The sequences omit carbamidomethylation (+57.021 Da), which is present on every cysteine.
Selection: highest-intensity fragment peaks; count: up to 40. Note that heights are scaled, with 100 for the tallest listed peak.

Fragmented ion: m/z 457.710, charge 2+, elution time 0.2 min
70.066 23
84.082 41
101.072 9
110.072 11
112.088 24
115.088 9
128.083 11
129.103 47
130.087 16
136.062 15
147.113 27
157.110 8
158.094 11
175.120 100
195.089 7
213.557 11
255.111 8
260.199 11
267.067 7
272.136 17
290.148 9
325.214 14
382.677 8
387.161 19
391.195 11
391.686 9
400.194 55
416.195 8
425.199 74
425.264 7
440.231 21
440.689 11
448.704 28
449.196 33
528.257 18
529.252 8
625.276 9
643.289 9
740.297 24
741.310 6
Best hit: DRDHTDR
How sure: 99%
Modified residues: none
Molecular formula: C34H55N15O15
Monoisotopic mass: 913.4002 Da
Explained intensity: 51%
Backbone bonds with an ion: 6 of 6
Peak annotations:
70.066 23 unassigned
84.082 41 unassigned
101.072 9 unassigned
110.072 11 Imm-H
112.088 24 Imm-R-NH3
115.088 9 unassigned
128.083 11 unassigned
129.103 47 unassigned
130.087 16 unassigned
136.062 15 unassigned
147.113 27 unassigned
157.110 8 y1-H2O
158.094 11 y1-NH3
175.120 100 y1
195.089 7 unassigned
213.557 11 unassigned
255.111 8 b2-NH3
260.199 11 unassigned
267.067 7 unassigned
272.136 17 b2
290.148 9 y2
325.214 14 unassigned
382.677 8 unassigned
387.161 19 b3
391.195 11 y3
391.686 9 y6-NH3^2
400.194 55 y6^2
416.195 8 unassigned
425.199 74 unassigned
425.264 7 unassigned
440.231 21 unassigned
440.689 11 unassigned
448.704 28 parent-H2O^2
449.196 33 parent-NH3^2
528.257 18 y4
529.252 8 unassigned
625.276 9 b5
643.289 9 y5
740.297 24 b6
741.310 6 unassigned

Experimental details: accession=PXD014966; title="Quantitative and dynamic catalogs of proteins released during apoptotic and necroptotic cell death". The biological material was derived from Homo sapiens. The sample: time: 7 h; method: label-free. Digestion protease: trypsin. These are HCD spectra.